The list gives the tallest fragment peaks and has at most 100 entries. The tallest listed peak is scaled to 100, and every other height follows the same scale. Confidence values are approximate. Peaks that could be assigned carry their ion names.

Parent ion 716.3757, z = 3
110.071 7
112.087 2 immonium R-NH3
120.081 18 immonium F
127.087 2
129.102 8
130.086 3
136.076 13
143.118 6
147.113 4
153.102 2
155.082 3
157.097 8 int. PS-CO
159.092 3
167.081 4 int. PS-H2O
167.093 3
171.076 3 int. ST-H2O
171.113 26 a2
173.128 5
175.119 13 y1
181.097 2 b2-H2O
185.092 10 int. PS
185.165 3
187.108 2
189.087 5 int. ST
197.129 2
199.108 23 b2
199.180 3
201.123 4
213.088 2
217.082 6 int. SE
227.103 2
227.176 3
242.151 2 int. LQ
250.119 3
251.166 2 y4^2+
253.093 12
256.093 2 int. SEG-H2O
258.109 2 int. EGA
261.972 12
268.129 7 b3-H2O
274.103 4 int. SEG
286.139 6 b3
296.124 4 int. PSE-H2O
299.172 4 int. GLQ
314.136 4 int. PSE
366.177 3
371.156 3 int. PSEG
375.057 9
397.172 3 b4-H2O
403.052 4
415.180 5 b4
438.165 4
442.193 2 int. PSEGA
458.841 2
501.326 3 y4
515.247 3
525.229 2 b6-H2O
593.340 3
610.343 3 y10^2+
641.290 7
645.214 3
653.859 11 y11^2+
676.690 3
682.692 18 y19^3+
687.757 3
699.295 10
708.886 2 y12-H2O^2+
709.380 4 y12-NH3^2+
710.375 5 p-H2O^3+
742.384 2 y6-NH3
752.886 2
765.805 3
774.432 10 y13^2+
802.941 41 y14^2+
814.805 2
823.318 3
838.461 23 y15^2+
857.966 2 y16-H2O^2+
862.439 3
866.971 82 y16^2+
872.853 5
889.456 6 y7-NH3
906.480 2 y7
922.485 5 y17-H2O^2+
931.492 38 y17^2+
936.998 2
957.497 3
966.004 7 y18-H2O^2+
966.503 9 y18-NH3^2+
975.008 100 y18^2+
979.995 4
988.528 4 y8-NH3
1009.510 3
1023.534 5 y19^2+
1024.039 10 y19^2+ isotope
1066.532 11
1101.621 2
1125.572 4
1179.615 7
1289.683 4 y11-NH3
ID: TPSEGAGLQSTLVFEEIGRR
Confidence in the match: near certain
Explained intensity: 73% | Backbone bonds with an ion: 12 of 19 | Order not fixed by the main ion series: L8-Q9, T11-V13, F14-E16, I17-R19

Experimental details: The sample under study is from Bos taurus. Rod outer segments in LiP buffer, calmodulin titration, 5 min proteinase K or water, boiled, deoxycholate, TCEP/iodoacetamide, trypsin/Lys-C, C18 cleanup; Easy-nLC 1200 C18 120 min gradient, Orbitrap Exploris 480, 41-window DIA; pooled DDA for library. Experimental condition: material: rod outer segment membranes. Proteolysis was carried out with trypsin. Instrument and fragmentation method: Orbitrap Exploris 480, HCD.